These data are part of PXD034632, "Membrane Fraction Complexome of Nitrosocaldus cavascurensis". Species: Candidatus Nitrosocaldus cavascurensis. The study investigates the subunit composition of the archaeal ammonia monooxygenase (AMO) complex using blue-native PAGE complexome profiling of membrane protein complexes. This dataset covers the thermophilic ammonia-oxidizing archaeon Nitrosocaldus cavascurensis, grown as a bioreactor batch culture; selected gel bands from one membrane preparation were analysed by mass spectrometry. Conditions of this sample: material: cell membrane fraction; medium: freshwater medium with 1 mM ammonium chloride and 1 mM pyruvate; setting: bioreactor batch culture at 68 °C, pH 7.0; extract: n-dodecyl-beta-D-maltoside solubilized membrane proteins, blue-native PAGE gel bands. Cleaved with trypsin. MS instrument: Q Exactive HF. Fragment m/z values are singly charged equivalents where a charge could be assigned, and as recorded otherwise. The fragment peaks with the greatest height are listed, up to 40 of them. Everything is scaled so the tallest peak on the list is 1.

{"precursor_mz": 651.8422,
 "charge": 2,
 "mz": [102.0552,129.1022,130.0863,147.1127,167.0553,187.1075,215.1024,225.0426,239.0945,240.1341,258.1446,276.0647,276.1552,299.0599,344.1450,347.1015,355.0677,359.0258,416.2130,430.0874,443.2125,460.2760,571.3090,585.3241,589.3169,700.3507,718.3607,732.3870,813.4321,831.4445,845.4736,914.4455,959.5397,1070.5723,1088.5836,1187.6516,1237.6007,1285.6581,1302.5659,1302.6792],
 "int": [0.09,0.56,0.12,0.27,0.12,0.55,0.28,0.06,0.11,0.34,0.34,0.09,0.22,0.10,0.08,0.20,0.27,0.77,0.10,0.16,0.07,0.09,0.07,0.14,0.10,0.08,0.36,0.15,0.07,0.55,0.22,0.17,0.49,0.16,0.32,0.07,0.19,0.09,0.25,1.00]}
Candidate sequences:
  DVEKIEEAIEK [0.99]
Theoretical neutral mass: 1301.6715 Da
Explained intensity: 66%
Bonds covered: 10 of 10
Protein: YNCE-like beta-propeller domain-containing protein (NCAV_0415, A0A2K5APS5)
Protein's organism: Candidatus Nitrosocaldus
Termini: one end was not made by the enzyme
Order not fixed by the main ion series: none
Annotated peaks:
147.1127 y1
276.1552 y2
460.2760 y4
589.3169 y5
718.3607 y6
831.4445 y7
959.5397 y8
1088.5836 y9
1187.6516 y10
215.1024 b2
344.1450 b3
585.3241 b5
914.4455 b8
129.1022 y1-H2O
130.0863 y1-NH3
258.1446 y2-H2O
571.3090 y5-H2O
700.3507 y6-H2O
813.4321 y7-H2O
1070.5723 y9-H2O
187.1075 a2
1302.6792 precursor
443.2125 internal IEEA
102.0552 imm E